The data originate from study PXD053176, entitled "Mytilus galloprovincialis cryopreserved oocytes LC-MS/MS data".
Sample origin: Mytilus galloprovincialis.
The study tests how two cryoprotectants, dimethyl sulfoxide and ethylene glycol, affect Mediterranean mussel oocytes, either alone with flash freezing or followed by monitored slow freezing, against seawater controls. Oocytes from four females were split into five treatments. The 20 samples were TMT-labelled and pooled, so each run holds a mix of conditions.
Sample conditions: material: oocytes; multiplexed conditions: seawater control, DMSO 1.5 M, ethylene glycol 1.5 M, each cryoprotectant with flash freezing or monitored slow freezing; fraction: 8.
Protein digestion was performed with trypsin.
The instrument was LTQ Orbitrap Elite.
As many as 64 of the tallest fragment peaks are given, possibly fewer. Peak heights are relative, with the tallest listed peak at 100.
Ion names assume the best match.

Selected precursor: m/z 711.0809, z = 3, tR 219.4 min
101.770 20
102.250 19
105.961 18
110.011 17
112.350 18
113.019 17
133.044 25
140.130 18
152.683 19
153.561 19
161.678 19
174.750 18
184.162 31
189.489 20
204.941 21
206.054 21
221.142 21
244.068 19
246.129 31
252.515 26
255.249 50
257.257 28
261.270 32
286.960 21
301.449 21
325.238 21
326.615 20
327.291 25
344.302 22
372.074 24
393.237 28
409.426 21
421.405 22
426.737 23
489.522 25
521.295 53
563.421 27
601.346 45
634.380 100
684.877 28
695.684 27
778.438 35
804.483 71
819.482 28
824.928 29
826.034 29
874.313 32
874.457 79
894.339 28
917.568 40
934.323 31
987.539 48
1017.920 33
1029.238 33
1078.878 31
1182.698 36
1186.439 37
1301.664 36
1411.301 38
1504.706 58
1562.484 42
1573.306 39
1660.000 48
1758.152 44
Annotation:
* 601.346 = y5
* 874.457 = y7 +C[Carbamidomethyl]L
* 987.539 = y8 +L
* 393.237 = b1 +[TMT6plex]-Y
* 521.295 = b2 +Q
* 634.380 = b3 +L
* 804.483 = b5 +LG
* 917.568 = b6 +L
* 133.044 = imm C(cam)
ID: [TMT6plex]-YQLLGLNLLC[Carbamidomethyl]LLAQNR
Confidence: 90%
Mods: a TMT 6/10/11-plex tag on the N-terminus and carbamidomethylation on C10
Elemental formula: C93[13C]4H164N25[15N]O25S
Calculated monoisotopic mass: 2130.2186 Da
Error: +1.1 ppm
Bonds covered: 8 of 15
Protein: 26S proteasome non-ATPase regulatory subunit 8 (MGAL_10B056251, A0A8B6CYZ6)
Location: 105-120
Observed mass: 2130.221 Da
Residues whose order the peaks leave open: L4-G5, N7-L8, C10-L11, L12-R16